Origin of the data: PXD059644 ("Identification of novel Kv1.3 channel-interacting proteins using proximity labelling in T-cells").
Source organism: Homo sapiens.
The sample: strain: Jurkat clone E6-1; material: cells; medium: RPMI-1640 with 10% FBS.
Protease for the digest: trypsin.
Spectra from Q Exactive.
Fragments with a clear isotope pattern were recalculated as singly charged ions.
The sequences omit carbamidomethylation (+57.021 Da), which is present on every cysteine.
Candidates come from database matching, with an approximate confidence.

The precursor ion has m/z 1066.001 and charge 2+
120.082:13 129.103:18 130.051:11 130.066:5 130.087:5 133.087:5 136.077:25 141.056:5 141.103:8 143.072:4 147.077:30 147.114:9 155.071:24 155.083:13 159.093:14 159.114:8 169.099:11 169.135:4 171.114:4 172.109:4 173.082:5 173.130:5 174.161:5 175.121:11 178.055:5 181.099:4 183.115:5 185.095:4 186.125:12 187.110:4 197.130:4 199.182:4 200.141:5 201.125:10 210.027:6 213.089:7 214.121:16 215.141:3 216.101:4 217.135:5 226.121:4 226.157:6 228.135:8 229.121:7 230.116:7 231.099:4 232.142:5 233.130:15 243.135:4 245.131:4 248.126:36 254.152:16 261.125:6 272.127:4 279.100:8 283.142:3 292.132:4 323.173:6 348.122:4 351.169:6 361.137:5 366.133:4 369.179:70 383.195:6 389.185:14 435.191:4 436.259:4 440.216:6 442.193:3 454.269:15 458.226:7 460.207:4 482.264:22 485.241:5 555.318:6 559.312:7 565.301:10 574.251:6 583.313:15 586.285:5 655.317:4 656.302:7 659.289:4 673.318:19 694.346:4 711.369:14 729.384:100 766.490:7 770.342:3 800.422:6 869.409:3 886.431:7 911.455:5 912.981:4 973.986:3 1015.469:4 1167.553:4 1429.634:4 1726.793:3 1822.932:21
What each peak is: {"147.077": "y1 +Q", "248.126": "y2 +T", "729.384": "y7", "800.422": "y8 +A", "214.121": "b2 +NV", "574.251": "b6", "673.318": "b7 +V", "886.431": "b9 +NV", "1015.469": "b10 +E", "130.051": "y1-NH3", "230.116": "y2-H2O", "231.099": "y2-NH3", "458.226": "y4-H2O", "711.369": "y7-H2O", "283.142": "b3-H2O", "442.193": "b5-NH3", "655.317": "b7-H2O", "770.342": "b8-NH3", "869.409": "b9-NH3", "186.125": "a2", "226.121": "APG internal", "254.152": "PGV internal", "272.127": "GDV internal", "361.137": "STGD internal", "369.179": "PGVD internal", "482.264": "PGVDL internal", "583.313": "PGVDLT internal"}
ID: NVSTGDVNVEMNAAPGVDLTQ
Confidence: good
Mods: none | Monoisotopic mass: 2129.9899 Da | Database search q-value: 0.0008 | Protein: Keratin, type I cytoskeletal 10 (KRT10, P13645) | Residues: 296-316 | Taxon: Homo sapiens | Observed mass: 2129.987 Da | Peptide ends: one end was not made by the enzyme | Residues the ladder does not order: N1-V2, S3-D6, N8-V9, M11-A13, P15-L19